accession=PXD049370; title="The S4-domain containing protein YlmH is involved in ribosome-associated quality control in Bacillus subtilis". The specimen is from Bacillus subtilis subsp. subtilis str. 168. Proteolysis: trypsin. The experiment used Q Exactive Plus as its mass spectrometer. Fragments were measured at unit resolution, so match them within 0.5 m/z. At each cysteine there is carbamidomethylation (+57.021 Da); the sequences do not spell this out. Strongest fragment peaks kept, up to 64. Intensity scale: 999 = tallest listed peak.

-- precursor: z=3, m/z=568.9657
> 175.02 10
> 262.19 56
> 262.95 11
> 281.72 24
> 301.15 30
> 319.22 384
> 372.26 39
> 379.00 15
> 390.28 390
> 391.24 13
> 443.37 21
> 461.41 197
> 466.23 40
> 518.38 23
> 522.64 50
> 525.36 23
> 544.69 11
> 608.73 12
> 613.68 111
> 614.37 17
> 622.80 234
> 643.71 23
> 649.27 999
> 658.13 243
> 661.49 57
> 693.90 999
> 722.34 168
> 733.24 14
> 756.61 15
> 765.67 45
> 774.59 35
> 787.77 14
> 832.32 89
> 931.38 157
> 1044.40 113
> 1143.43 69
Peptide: LPDDYEVVIVTAAGSR, 99%
Modified residues: none
Formula: C75H121N19O26
Calculated monoisotopic mass: 1703.8730 Da
Bonds covered: 8 of 15
Protein: Uncharacterized protein YabN (yabN, P37556)
Protein positions: 179-194
Taxon: Bacillus subtilis
Stretches of unproven order: L1-V7, S15-R16
Peak annotations:
262.19 y2
319.22 y3
390.28 y4
461.41 y5
281.72 y6^2
661.49 y7
774.59 y8
832.32 b7
931.38 b8
466.23 b8^2
1044.40 b9
522.64 b9^2
1143.43 b10
622.80 b11^2
658.13 b12^2
693.90 b13^2
722.34 b14^2
301.15 y3-H2O
372.26 y4-H2O
443.37 y5-H2O
613.68 b11-H2O^2
649.27 b12-H2O^2
391.24 y4 isotope